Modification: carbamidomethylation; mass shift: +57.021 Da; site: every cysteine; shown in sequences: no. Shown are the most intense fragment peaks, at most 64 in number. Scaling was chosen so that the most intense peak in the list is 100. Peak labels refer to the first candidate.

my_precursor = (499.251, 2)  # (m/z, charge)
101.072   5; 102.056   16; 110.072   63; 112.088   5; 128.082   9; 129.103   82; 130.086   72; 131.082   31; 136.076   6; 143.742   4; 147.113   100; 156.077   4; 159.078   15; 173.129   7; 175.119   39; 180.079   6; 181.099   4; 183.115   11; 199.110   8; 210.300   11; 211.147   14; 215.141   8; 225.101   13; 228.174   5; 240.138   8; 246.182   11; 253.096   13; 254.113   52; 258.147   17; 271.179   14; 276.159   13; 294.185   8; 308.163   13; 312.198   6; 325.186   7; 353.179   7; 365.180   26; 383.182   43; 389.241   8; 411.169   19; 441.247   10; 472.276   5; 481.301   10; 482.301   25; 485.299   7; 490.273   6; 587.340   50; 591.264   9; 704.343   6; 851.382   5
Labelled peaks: 102.056 = E immonium | 110.072 = H immonium | 129.103 = y1-H2O | 130.086 = y1-NH3 | 131.082 = a2 | 147.113 = y1 | 159.078 = b2 | 181.099 = internal-PT-H2O | 199.110 = internal-PT | 215.141 = internal-TL | 225.101 = internal-DH-CO | 253.096 = internal-DH | 258.147 = y2-H2O | 276.159 = y2 | 389.241 = y3 | 411.169 = b4 | 472.276 = y4-H2O | 587.340 = y5 | 591.264 = b6-H2O | 704.343 = b7-H2O | 851.382 = b8
First choice: SADHPTLEK
Chance of being right: 0.98
Mods: none; Formula: C42H68N12O16; Monoisotopic mass: 996.4876 Da; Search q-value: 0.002; Measured neutral mass: 996.487 Da; Residues whose order the peaks leave open: S1-A2, D3-H4, P5-T6

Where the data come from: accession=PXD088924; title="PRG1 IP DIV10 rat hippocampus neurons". Organism(s): Rattus norvegicus. Recorded for this sample: material: primary hippocampal neurons, immunoprecipitate; time: 10 days in vitro. Proteins were cut into peptides with trypsin. The instrument in this experiment was Q Exactive HF-X. Note that fragments of known charge are reported as if singly charged.